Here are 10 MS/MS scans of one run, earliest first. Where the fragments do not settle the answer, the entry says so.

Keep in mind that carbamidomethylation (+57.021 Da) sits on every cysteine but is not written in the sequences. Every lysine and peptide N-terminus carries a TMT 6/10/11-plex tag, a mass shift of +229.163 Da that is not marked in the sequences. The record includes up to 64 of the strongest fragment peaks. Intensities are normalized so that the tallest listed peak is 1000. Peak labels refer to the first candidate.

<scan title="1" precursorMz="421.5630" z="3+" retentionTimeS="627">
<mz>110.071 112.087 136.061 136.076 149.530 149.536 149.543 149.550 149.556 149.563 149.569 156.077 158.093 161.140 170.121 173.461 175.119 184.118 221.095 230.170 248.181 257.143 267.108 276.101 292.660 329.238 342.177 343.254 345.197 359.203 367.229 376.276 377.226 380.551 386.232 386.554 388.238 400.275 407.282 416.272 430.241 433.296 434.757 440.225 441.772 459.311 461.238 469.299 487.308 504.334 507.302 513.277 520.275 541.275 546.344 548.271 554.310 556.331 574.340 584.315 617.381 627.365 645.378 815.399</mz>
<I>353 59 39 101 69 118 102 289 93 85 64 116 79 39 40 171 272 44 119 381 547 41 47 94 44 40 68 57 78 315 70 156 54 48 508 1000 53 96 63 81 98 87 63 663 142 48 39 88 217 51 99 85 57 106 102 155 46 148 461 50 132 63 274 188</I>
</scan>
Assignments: no ion series assigned
Assignment: no peptide assigned

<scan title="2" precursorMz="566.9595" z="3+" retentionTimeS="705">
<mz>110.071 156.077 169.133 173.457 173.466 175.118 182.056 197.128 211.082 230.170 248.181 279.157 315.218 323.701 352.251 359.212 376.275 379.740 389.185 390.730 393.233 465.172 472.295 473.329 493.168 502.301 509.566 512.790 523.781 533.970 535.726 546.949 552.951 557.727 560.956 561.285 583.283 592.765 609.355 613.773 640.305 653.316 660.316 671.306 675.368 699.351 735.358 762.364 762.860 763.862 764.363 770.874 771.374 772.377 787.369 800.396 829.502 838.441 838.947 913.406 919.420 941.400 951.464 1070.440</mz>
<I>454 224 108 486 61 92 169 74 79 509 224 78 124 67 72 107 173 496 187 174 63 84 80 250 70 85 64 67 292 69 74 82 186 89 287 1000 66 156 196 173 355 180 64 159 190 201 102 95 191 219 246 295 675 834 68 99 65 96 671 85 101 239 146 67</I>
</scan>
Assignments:
110.071: imm H
230.170: intact tag
315.218: y3^2
376.275: y1
379.740: y4^2
393.233: b1
473.329: y2
512.790: y6^2
535.726: b6^2
560.956: p-H2O^3
561.285: p-NH3^3
613.773: b7^2
913.406: a5
941.400: b5
1070.440: b6
Assignment: YMEHEERPK, carrying a sodium ion in place of a proton (+21.982 Da) at an undetermined site (very likely, 90%)

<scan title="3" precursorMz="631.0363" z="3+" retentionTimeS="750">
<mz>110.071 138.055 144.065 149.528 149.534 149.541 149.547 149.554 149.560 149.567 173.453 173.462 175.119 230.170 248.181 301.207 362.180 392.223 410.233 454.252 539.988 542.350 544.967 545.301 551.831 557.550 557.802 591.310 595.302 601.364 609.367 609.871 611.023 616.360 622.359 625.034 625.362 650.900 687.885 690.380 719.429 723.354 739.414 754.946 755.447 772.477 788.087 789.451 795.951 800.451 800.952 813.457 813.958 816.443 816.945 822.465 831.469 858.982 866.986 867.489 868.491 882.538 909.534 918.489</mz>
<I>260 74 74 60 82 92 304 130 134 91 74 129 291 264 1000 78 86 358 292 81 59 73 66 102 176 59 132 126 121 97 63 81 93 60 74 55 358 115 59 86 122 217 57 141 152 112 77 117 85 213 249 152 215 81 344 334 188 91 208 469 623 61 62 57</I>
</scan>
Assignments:
110.071: imm H
175.119: y1
230.170: intact tag
301.207: b1
454.252: y4
591.310: y5
690.380: y6
789.451: y7
813.457: b13-H2O^2
813.958: b13-H2O^2+i
822.465: b13^2
918.489: y8
Assignment: ARALQTTEVVHAHAR as its M+2 isotope (very likely, 90%)

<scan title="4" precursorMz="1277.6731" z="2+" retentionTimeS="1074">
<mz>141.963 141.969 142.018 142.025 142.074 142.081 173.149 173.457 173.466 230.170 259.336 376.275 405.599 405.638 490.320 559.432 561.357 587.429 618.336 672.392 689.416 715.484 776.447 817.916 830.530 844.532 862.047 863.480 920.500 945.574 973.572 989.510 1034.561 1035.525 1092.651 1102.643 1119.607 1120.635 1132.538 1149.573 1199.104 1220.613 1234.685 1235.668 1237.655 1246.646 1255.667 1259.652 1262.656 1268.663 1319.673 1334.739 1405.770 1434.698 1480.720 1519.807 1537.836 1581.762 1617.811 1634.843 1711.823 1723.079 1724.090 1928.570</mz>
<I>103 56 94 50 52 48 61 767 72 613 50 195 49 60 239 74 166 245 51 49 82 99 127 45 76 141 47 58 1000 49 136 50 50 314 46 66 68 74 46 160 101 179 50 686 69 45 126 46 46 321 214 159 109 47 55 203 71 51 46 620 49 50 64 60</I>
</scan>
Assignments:
230.170: intact tag
376.275: y1
490.320: y2
559.432: a1
561.357: y3
587.429: b1
672.392: y4-NH3
689.416: y4
715.484: b2
776.447: y5
817.916: b10^2
844.532: b3
863.480: y6
920.500: y7
945.574: a4
973.572: b4
1035.525: y8
1092.651: a5
1102.643: b5-H2O
1120.635: b5
1132.538: y9-NH3
1149.573: y9
1220.613: y10
1235.668: b6
1268.663: p-H2O^2
1319.673: y11
1334.739: b7
1405.770: b8
1434.698: y12
1519.807: b9
1581.762: y13
1617.811: b10-NH3
1634.843: b10
Assignment: KQEEFDVANN(deam)GSSQANK (near certain, 99%)

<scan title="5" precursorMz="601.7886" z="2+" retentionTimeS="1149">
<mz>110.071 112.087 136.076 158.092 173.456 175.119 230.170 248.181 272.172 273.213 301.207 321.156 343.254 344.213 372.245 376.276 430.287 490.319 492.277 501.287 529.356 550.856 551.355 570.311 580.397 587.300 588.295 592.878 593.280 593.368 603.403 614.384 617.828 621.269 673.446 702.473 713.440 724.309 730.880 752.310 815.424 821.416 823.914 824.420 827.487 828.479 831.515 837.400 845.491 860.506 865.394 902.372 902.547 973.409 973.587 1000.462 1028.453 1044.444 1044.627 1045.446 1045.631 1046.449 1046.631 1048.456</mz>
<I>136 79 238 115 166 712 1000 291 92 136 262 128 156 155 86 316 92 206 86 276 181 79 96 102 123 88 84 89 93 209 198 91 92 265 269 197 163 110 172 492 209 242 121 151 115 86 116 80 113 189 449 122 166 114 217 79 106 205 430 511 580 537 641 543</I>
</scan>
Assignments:
112.087: imm R-NH3
136.076: imm Y
158.092: y1-NH3
175.119: y1
230.170: intact tag
273.213: a1
301.207: b1
321.156: y2-NH3
593.280: p-NH3^2
621.269: b3
724.309: a4
752.310: b4
837.400: a5
865.394: b5
902.372: y6
1000.462: a6
1028.453: b6
Assignment: ACCMLYR (very likely, 95%)

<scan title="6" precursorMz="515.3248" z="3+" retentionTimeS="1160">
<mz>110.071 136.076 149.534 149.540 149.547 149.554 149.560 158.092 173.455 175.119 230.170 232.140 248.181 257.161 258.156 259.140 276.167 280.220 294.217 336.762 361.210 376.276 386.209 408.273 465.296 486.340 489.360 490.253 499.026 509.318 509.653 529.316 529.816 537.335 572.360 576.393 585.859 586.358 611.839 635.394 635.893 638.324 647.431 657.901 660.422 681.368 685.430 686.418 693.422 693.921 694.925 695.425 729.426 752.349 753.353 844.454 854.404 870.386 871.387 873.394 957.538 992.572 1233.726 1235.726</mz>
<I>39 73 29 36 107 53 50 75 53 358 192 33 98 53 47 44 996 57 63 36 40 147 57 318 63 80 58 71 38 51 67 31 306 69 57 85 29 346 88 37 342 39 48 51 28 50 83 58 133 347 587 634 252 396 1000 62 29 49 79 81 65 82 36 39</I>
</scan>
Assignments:
158.092: y1-NH3
175.119: y1
230.170: intact tag
257.161: y2-NH3
294.217: b1^2
408.273: b3^2
465.296: b4^2
486.340: y4
509.318: p-H2O^3
509.653: p-NH3^3
529.816: b5^2
586.358: b6^2
635.893: b7^2
685.430: b8^2
729.426: y6
844.454: y7
957.538: y8
Assignment: KIDNELVVR (near certain, 99%)

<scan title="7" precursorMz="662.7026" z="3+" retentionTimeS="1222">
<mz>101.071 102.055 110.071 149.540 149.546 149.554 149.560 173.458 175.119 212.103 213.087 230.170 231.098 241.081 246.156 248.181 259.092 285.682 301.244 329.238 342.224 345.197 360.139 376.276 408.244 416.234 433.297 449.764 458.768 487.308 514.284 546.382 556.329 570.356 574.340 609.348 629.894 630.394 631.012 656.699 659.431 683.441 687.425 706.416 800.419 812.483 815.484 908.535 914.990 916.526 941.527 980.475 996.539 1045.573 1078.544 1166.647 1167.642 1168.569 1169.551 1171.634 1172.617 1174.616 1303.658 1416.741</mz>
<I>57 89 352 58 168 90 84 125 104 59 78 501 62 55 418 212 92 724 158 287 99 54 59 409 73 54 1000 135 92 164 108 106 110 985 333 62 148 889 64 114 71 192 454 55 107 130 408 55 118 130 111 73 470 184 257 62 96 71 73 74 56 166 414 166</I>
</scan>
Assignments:
101.071: imm Q
102.055: imm E
110.071: imm H
213.087: int. TE-H2O
230.170: intact tag
231.098: int. TE
241.081: int. EE-H2O
259.092: int. EE
285.682: y3^2
342.224: y4^2
360.139: int. TEE
376.276: y1
433.297: y2
487.308: b3
556.329: b4-H2O
570.356: y3
574.340: b4
656.699: p-H2O^3
659.431: a5
683.441: y4
687.425: b5
812.483: y5
815.484: b6
916.526: b7
941.527: y6
1045.573: b8
1174.616: b9
1303.658: b10
1416.741: b11
Assignment: GSISIQTEEQ(deam)IHGK (near certain, 99%)

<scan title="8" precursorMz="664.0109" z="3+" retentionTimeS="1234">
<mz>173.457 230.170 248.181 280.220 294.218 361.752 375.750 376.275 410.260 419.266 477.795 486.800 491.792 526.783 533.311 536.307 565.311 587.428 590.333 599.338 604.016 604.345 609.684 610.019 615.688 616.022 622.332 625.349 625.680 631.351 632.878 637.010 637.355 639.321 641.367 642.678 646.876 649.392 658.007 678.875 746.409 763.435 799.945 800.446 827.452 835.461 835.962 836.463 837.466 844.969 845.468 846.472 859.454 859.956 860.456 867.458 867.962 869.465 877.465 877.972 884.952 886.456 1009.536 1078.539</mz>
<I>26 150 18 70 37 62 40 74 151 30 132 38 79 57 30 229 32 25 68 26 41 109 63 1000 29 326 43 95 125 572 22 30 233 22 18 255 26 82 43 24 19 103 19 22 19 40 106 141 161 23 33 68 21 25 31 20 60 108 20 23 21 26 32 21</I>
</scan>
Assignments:
230.170: intact tag
294.218: b1^2
375.750: b2^2
376.275: y1
410.260: b3-H3PO4^2
491.792: b4-H3PO4^2
536.307: y2
565.311: b5-H3PO4^2
587.428: b1
622.332: b6-H3PO4^2
631.351: p-H3PO4^3
642.678: p-CH4SO^3
649.392: y3
658.007: p-H2O^3
678.875: b7-H3PO4^2
746.409: y4-NH3
763.435: y4
846.472: y5-CH4SO
1009.536: y6-CH4SO
Assignment: KYS(ph)YM(ox)NICK (near certain, 99%)

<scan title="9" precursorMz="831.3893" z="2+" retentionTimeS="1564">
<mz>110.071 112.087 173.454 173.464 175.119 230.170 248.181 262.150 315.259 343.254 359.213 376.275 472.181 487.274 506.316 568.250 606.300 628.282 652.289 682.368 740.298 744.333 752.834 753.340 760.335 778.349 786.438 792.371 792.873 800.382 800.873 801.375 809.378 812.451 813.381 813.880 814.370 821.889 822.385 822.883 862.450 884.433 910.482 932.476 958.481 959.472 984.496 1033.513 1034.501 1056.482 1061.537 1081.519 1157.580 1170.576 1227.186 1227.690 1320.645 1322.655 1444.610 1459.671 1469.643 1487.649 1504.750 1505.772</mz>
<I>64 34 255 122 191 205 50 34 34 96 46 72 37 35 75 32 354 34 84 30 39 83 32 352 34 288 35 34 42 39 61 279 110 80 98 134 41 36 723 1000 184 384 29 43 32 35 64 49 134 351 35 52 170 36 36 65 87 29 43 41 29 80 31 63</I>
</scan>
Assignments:
112.087: imm R-NH3
175.119: y1
230.170: intact tag
262.150: y2
359.213: b1
487.274: b2
606.300: y5
652.289: y11^2
760.335: y7-H2O
778.349: y7
822.385: p-H2O^2
822.883: p-NH3^2
884.433: b5
1056.482: b7
1459.671: a11
1469.643: b11-H2O
1487.649: b11
Assignment: EQFLDGDGWTSR with a sodium ion in place of a proton (+21.982 Da) (unlocalised) (very likely, 90%)

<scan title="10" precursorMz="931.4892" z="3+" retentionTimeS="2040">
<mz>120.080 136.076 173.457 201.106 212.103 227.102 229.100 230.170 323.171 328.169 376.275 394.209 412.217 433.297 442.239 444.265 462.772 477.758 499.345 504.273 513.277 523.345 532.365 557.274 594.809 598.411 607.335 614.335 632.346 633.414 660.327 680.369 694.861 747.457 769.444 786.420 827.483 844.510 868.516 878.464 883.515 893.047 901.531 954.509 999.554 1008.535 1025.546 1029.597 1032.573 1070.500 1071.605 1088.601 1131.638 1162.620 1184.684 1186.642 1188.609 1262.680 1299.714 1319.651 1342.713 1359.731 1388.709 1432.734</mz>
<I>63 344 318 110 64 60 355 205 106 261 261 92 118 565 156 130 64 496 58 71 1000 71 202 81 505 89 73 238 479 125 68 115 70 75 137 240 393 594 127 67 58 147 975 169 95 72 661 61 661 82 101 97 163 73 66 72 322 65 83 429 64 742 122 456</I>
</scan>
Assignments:
136.076: imm Y
201.106: int. PM-CO
212.103: int. PN
229.100: int. PM
230.170: intact tag
323.171: int. PGPA
328.169: int. PMV
376.275: y1
394.209: int. PGPAA
412.217: int. PNTV
433.297: y2
444.265: b2
532.365: y3
557.274: int. PGPAAY
614.335: b4-H2O
632.346: b4
633.414: y4
680.369: y11^2
747.457: y5
786.420: b6
827.483: y6-NH3
844.510: y6
883.515: y7-H2O
901.531: y7
954.509: b8
1025.546: b9
1032.573: y8
1131.638: y9
1188.609: b10
1262.680: y10
1319.651: b11
1342.713: y11-NH3
1359.731: y11
1432.734: b12
Assignment: VDSTPGPAAYMLPMVMGPNTVGK as its M+1 isotope (near certain, 99%)

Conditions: Source organism: Homo sapiens. Sample conditions: material: sperm from semen; clinical group: normal. Digestion protease: trypsin. Fragmentation by HCD; spectra measured on Orbitrap Fusion.